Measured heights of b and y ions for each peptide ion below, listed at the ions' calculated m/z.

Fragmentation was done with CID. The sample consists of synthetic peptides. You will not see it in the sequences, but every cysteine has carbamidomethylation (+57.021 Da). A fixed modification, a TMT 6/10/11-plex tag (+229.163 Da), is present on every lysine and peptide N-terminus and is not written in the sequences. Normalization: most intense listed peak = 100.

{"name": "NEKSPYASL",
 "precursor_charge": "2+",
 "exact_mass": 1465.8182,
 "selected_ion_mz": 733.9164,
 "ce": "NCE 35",
 "mzs": [344.213, 459.276, 473.256, 507.803, 550.287, 589.335, 624.853, 637.319, 668.369, 830.514, 917.546, 994.577, 1123.620, 1177.662],
 "intensities": [5, 13, 11, 3, 6, 72, 100, 3, 66, 8, 13, 13, 5, 2],
 "label": ["b1", "b4(2+)", "b2", "b5(2+)", "y5", "b6(2+)", "b7(2+)", "y6", "b8(2+)", "b3", "b4", "y7", "y8", "b6"]}

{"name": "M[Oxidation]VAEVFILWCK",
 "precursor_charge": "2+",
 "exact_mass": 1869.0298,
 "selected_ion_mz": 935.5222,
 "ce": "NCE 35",
 "mzs": [376.276, 377.206, 474.781, 476.274, 536.306, 547.311, 662.370, 676.354, 697.889, 722.386, 747.423, 775.422, 835.470, 922.491, 948.554, 1035.575, 1095.622, 1148.659, 1194.691, 1323.733, 1334.738, 1394.770, 1493.839, 1494.769],
 "intensities": [33, 19, 4, 6, 46, 17, 4, 22, 4, 78, 17, 32, 100, 20, 23, 32, 68, 40, 35, 19, 6, 31, 22, 16],
 "label": ["y1", "b1", "y5(2+)", "b2", "y2", "b3", "y8(2+)", "b4", "y9(2+)", "y3", "y10(2+)", "b5", "y4", "b6", "y5", "b7", "y6", "b8", "y7", "y8", "b9", "y9", "y10", "b10"]}

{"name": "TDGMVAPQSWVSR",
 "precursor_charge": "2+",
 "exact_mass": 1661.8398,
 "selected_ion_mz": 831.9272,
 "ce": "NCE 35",
 "mzs": [262.151, 331.218, 361.219, 446.245, 503.266, 515.277, 547.299, 634.331, 733.375, 762.389, 804.412, 859.442, 901.465, 930.479, 1029.548, 1116.556, 1160.588, 1217.609, 1302.635, 1332.636, 1401.703, 1488.735],
 "intensities": [2, 9, 2, 76, 10, 24, 4, 38, 47, 2, 67, 50, 2, 40, 33, 8, 8, 100, 6, 15, 5, 9],
 "label": ["y2", "b1", "y3", "b2", "b3", "y9(2+)", "y4", "y5", "b5", "y6", "b6", "y7", "b7", "y8", "y9", "b9", "y10", "y11", "b10", "y12", "b11", "b12"]}